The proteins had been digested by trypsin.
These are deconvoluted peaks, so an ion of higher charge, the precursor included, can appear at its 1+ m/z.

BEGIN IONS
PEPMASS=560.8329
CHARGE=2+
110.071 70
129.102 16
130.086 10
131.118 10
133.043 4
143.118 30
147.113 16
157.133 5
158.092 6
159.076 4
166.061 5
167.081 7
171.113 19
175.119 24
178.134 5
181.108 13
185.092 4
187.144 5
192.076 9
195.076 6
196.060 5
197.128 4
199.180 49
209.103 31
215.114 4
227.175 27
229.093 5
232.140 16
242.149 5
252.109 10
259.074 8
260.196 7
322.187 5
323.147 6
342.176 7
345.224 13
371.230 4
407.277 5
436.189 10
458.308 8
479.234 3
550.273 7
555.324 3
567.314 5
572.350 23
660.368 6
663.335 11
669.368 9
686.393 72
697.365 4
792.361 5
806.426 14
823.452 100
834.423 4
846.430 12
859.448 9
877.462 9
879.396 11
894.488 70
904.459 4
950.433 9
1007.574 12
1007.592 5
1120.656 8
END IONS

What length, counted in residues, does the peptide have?
10 residues long.

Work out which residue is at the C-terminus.
R (arginine).

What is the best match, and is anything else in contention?
1. ILAHNNLIGR [99%]

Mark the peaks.
imm H 110.071, int. IG-28 143.118, y_1-17 158.092, int. IG 171.113, y_1 175.119, int. AH-28 181.108, a_2 199.180, int. AH 209.103, y_2-17 215.114, b_2 227.175, int. NN 229.093, y_2 232.140, int. HN 252.109, int. LAH 322.187, int. AHN 323.147, int. NNL 342.176, y_3 345.224, y_4 458.308, int. HNNL 479.234, y_5-17 555.324, y_5 572.350, y_6-17 669.368, y_6 686.393, y_7-17 806.426, y_7 823.452, y_8-17 877.462, y_8 894.488, y_9 1007.574, prec 1120.656